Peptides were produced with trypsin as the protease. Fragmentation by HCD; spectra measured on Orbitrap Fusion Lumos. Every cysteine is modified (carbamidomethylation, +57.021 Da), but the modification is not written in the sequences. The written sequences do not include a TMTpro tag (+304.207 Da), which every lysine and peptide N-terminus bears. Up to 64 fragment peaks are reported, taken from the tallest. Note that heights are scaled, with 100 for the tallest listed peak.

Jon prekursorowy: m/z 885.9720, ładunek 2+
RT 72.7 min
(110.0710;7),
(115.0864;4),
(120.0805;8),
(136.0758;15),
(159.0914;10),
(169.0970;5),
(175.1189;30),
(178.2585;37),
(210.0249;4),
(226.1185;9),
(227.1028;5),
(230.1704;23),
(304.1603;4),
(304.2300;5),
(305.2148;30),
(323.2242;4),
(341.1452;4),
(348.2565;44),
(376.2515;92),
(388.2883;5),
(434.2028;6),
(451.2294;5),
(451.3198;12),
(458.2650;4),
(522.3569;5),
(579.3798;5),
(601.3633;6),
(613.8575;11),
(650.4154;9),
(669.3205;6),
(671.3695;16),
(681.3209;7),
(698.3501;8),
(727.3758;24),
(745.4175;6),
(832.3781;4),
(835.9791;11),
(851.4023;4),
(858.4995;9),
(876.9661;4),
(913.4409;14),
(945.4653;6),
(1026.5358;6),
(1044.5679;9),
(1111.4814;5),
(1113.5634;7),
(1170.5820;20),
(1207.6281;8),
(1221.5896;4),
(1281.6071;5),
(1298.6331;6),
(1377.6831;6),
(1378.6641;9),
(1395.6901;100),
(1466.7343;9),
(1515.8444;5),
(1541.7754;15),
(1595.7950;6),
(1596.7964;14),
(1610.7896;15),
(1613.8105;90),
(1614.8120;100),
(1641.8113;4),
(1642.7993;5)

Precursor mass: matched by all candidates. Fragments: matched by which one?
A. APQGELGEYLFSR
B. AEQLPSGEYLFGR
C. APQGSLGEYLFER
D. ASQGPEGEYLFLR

The answer is APQGSLGEYLFER, option C. How many b and y ions does each candidate match? 9 for A, 5 for B, 17 for C and 7 for D.

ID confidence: high
Ion assignments:
* 175.1189 = y(1)
* 304.1603 = y(2)
* 451.2294 = y(3)
* 727.3758 = y(5)
* 913.4409 = y(7)
* 1026.5358 = y(8)
* 1113.5634 = y(9)
* 1170.5820 = y(10)
* 1298.6331 = y(11)
* 1395.6901 = y(12)
* 698.3501 = y(12)²⁺
* 376.2515 = b(1)
* 601.3633 = b(3)
* 745.4175 = b(5)
* 858.4995 = b(6)
* 1044.5679 = b(8)
* 1207.6281 = b(9)
* 434.2028 = y(3)-NH3
* 1281.6071 = y(11)-NH3
* 1377.6831 = y(12)-H2O
* 1378.6641 = y(12)-NH3
* 348.2565 = a(1)
* 876.9661 = precursor-H2O²⁺
* 226.1185 = int. PQ
* 120.0805 = immonium F
* 136.0758 = immonium Y
* 305.2148 = tag ion